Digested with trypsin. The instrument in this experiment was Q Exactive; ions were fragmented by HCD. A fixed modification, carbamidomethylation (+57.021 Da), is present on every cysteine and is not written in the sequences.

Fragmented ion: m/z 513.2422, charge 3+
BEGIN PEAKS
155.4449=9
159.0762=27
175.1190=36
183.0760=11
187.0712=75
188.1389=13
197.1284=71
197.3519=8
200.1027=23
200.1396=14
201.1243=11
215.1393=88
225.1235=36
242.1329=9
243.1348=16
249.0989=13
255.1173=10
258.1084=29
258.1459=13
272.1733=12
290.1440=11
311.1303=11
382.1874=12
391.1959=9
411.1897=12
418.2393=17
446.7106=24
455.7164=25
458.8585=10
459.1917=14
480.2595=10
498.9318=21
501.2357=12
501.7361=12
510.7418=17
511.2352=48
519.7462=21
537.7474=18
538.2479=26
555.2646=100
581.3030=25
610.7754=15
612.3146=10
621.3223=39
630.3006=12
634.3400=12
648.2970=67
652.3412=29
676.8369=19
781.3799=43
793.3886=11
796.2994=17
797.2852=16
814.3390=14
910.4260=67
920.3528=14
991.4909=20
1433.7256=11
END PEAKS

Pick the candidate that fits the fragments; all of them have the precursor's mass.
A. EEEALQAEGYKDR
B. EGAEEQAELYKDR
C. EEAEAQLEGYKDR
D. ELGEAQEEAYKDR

Answer: D
The number of matched b and y ions is 4 for A, 6 for B, 4 for C and 13 for D.

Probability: 0.99
Peak annotations: 175.12 is y1; 290.14 is y2; 418.24 is y3; 581.30 is y4; 652.34 is y5; 781.38 is y6; 391.20 is y6++; 910.43 is y7; 455.72 is y7++; 519.75 is y8++; 555.26 is y9++; 648.30 is y11++; 243.13 is b2; 382.19 is y6-H2O++; 446.71 is y7-H2O++; 510.74 is y8-H2O++; 511.24 is y8-NH3++; 610.78 is y10-H2O++; 225.12 is b2-H2O; 411.19 is b4-H2O; 215.14 is a2; 159.08 is int GE-CO; 187.07 is int GE; 200.10 is int AQ; 258.11 is int QE